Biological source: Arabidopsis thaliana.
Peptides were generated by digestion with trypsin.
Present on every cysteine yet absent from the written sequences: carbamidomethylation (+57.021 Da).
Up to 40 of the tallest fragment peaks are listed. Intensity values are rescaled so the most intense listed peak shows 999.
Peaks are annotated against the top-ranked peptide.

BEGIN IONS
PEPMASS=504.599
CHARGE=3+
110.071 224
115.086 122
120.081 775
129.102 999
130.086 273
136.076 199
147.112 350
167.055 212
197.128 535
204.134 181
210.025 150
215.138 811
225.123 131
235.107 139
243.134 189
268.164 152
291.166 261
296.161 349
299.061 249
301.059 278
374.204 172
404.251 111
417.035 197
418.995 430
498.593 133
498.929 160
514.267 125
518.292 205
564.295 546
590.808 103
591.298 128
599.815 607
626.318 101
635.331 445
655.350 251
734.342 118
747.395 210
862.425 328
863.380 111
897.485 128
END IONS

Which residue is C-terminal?
K (lysine).

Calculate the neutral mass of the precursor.
In daltons, 1510.775, from (m/z − 1.00728) × 3.

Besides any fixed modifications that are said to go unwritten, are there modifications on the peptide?
No, none to report.

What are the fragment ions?
H immonium at 110.071; y1-H2O at 129.102; y1-NH3 at 130.086; y1 at 147.112; y2 at 204.134; a2 at 215.138; b2-H2O at 225.123; b2 at 243.134; y3 at 291.166; b3-H2O at 296.161; y4 at 404.251; precursor-H2O^3 at 498.593; precursor-NH3^3 at 498.929; y5 at 518.292; y10^2 at 564.295; y11-H2O^2 at 590.808; y11-NH3^2 at 591.298; y11^2 at 599.815; y12-H2O^2 at 626.318; y12^2 at 635.331; y6 at 655.350; y8 at 897.485

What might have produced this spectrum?
1) ELAATENKHNLSGK (confident, 99%)

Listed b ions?
b2.

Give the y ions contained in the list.
y1, y2, y3, y4, y5, y6, y8, y10, y11 and y12.

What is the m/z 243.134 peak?
Peak at m/z 243.134, assigned b2: the first 2 residues (EL), charge 1+.